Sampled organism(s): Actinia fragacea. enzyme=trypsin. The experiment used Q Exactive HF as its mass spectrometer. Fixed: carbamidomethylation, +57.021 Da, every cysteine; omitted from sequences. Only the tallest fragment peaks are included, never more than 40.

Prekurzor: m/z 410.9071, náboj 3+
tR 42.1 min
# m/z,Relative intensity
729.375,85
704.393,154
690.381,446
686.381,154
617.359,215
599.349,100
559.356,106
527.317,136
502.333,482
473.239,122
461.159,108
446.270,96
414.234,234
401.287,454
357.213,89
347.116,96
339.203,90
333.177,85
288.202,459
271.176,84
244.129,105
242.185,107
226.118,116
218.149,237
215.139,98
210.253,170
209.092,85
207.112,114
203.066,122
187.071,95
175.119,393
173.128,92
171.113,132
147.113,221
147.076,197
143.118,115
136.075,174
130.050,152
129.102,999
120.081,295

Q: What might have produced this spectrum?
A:
* DKLGISDTLIR (0.99)

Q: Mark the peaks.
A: 502.333: y(4), 288.202: y(2), 401.287: y(3), 175.119: y(1), 414.234: b(4), 617.359: y(5), 686.381: y(6)-H2O, 704.393: y(6), 527.317: b(5), 171.113: internal-LG, 203.066: internal-SD, 226.118: b(2)-H2O, 143.118: internal-LG-CO, 242.185: internal-KL, 244.129: b(2), 599.349: y(5)-H2O, 215.139: internal-TL, 339.203: b(3)-H2O, 357.213: b(3), 729.375: b(7), 271.176: y(2)-NH3

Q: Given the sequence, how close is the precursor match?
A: That is an error of +1.2 ppm, since the calculated m/z is 410.9066.